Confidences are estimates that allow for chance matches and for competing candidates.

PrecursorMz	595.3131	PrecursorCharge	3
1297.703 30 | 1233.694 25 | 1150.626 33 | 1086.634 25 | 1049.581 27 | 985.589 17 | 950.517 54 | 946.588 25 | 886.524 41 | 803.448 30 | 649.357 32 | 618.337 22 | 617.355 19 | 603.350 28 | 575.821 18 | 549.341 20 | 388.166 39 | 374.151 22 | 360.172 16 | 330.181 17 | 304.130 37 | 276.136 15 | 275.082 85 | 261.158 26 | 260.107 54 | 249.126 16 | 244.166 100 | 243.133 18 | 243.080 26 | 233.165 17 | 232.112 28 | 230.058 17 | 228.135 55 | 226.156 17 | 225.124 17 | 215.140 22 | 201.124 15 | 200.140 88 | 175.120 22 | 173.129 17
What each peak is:
244.166,y2 +PK
618.337,y5 +NM[Oxidation]L
803.448,y6 +K[Carbamidomethyl]
950.517,y7 +F
1049.581,y8 +V
1150.626,y9 +T
575.821,y9^2+
1297.703,y10 +F
649.357,y10^2+
260.107,b2 +VC[Carbamidomethyl]
374.151,b3 +N
226.156,y2-H2O
886.524,y7-CH4SO
985.589,y8-CH4SO
1086.634,y9-CH4SO
617.355,y10-CH4SO^2+
232.112,a2
388.166,int C[Carbamidomethyl]NI
Rank 1: VC[Carbamidomethyl]NIFTVFK[Carbamidomethyl]NM[Oxidation]LPK (confidence 0.90)
Mods: carbamidomethylation on C2, carbamidomethylation on K9 and oxidation on M11 | Calculated monoisotopic mass: 1782.9161 Da | Cleavages seen: 9 of 13 | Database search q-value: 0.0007 | Neutral mass: 1782.917 Da

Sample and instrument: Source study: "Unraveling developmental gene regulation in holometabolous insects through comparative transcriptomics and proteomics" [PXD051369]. This one is from Bombyx mori. Conditions of this sample: material: whole animal; time: pupa, day 3 post-pupation; stage: pupa. Digestion protease: trypsin. Instrument: Orbitrap Exploris 480, HCD.